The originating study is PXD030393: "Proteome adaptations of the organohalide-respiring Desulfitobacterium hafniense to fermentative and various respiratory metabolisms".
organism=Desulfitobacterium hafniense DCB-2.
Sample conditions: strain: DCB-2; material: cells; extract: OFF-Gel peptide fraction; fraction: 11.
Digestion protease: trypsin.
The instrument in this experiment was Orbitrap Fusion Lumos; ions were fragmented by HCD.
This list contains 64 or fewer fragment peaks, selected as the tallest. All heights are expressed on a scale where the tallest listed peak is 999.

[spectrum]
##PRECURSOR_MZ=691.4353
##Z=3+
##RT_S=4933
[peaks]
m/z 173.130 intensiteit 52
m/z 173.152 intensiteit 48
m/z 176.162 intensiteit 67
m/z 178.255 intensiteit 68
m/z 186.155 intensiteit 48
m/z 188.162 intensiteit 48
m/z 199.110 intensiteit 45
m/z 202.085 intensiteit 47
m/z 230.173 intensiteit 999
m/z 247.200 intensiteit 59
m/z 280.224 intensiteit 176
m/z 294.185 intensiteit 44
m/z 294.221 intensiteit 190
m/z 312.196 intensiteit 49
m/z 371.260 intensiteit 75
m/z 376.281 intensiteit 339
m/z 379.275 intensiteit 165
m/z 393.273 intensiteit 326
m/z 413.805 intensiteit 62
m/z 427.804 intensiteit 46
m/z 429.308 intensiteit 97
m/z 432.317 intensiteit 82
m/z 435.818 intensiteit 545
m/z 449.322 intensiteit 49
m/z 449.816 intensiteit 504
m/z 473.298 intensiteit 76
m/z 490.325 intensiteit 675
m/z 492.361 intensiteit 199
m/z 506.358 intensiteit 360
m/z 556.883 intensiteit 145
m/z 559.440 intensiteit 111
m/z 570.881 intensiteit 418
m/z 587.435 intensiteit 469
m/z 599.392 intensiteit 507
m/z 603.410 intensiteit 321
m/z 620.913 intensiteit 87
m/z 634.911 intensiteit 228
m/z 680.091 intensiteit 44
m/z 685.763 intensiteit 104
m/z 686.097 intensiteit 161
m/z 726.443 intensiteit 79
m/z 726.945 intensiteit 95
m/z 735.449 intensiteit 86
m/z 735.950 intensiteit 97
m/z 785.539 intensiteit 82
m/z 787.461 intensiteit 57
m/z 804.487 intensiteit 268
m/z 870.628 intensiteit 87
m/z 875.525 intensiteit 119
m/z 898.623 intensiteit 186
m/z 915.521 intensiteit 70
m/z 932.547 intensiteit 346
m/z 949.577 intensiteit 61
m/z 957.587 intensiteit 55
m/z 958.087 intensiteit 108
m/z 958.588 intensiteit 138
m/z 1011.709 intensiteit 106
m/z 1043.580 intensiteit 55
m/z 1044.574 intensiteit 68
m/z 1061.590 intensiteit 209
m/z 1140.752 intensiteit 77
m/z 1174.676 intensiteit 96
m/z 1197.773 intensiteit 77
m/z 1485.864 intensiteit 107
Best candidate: (+229.16)-K(+229.16)PTLLEGANSLNK(+229.16) 0.99
Modifications: a TMT 6/10/11-plex tag on the N-terminus, a TMT 6/10/11-plex tag on K1 and a TMT 6/10/11-plex tag on K13; Precursor error: +11.1 ppm; Explained intensity: 77%; Measured neutral mass: 2071.284 Da; Residues the ladder does not order: P2-T3, N9-S10
Identified fragments: 199.110 [PT internal] | 202.085 [NS internal] | 230.173 [whole tag] | 294.185 [PTL-H2O internal] | 294.221 [b1²⁺] | 312.196 [PTL internal] | 376.281 [y1] | 393.273 [b3²⁺] | 449.816 [b4²⁺] | 473.298 [y2-NH3] | 490.325 [y2] | 506.358 [b5²⁺] | 559.440 [a1] | 570.881 [b6²⁺] | 587.435 [b1] | 599.392 [b7²⁺] | 603.410 [y3] | 634.911 [b8²⁺] | 685.763 [parent-NH3³⁺] | 686.097 [parent-NH3³⁺+i] | 726.443 [b10-H2O²⁺] | 726.945 [b10-H2O²⁺+i] | 735.449 [b10²⁺] | 735.950 [b10²⁺+i] | 785.539 [b3] | 787.461 [y5-NH3] | 804.487 [y5] | 870.628 [a4] | 875.525 [y6] | 898.623 [b4] | 915.521 [y7-NH3] | 932.547 [y7] | 1011.709 [b5] | 1043.580 [y8-H2O] | 1044.574 [y8-NH3] | 1061.590 [y8] | 1140.752 [b6] | 1174.676 [y9] | 1197.773 [b7] | 1485.864 [y12]